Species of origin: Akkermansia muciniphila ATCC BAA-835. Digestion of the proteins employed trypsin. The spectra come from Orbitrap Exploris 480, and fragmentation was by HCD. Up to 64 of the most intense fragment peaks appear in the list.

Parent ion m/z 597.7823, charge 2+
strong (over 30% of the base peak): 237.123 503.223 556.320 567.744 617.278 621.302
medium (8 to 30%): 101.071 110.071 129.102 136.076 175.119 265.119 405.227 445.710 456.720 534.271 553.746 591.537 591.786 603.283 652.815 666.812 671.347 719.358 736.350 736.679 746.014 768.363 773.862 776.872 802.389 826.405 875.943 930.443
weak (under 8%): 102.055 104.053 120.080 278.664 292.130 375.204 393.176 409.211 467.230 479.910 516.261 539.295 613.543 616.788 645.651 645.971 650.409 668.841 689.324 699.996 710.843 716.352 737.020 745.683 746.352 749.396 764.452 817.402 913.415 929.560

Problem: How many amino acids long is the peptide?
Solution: Length: 10 residues.

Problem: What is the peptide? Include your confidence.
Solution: TYQMDPGNIR
ID confidence: 0.99

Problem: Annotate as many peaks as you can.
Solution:
ion	m/z
imm Q	101.07
imm M	104.05
imm Y	136.08
y1	175.12
a2	237.12
b2	265.12
y5(2+)	278.66
b3	393.18
y8-H2O(2+)	456.72
y5-NH3	539.30
y5	556.32
y6	671.35
y7	802.39
y8-NH3	913.42
y8	930.44

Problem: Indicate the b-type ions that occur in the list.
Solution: b2 and b3.

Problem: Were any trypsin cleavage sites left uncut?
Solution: Missed cleavages: none.

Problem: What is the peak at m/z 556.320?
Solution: At m/z 556.320 the ion is y5, which denotes the last 5 residues (PGNIR), charge 1+.